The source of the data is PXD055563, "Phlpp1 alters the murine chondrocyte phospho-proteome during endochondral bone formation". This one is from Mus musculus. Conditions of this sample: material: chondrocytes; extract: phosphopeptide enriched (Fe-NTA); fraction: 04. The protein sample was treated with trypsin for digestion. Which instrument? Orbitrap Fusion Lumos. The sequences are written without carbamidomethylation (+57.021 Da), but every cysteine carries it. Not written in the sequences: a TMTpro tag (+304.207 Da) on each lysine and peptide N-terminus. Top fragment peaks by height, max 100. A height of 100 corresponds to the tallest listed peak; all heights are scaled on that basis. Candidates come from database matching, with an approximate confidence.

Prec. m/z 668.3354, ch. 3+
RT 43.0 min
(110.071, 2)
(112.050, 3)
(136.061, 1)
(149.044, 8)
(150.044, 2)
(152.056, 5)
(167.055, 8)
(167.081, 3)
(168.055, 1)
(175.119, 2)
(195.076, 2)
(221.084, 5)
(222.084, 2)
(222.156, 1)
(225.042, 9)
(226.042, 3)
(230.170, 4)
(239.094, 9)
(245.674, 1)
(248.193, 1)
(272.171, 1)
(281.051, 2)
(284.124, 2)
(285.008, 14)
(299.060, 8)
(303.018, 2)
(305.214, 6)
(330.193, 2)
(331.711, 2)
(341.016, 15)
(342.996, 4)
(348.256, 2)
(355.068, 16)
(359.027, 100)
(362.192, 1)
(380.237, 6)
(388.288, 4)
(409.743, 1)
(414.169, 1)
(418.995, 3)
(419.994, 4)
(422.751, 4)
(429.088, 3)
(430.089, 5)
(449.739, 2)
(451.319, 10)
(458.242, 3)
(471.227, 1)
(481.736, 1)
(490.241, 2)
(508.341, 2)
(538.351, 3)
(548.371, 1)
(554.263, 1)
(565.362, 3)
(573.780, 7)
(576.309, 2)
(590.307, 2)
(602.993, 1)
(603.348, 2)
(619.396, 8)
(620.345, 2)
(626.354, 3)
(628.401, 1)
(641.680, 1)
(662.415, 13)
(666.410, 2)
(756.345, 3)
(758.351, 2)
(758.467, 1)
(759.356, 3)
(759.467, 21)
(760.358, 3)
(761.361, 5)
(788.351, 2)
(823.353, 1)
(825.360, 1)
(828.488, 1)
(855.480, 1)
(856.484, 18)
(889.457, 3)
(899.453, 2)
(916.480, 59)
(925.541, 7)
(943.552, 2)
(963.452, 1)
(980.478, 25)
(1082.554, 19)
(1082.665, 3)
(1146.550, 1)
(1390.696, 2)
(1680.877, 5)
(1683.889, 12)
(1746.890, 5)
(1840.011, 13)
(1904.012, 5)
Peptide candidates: {"M(+15.99)RDAADPS(+79.97)PPNK": "very high, 99%"}
Chemical formula: C69[13C]14H138N19[15N]4O29PS; Monoisotopic mass: 2001.9840 Da; Mass error: +0.2 ppm; Explained intensity: 29%; Bond coverage: 6 of 11; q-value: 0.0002; Protein match: WW domain-containing adapter protein with coiled-coil (Wac, Q924H7); Residues: 46-57; Species: Mus musculus; Neutral mass: 2001.984 Da
Interpreted peaks: whole tag 305.214 | y3++ 331.711 | b3++ 362.192 | y4++ 380.237 | y1 451.319 | b6-H2O++ 481.736 | y2 565.362 | b8-H3PO4++ 573.780 | y3 662.415 | y4 759.467 | y5-H3PO4 828.488 | b6-CH4SO 916.480 | y6-H3PO4 925.541 | b6-NH3 963.452 | b6 980.478 | b8-H3PO4 1146.550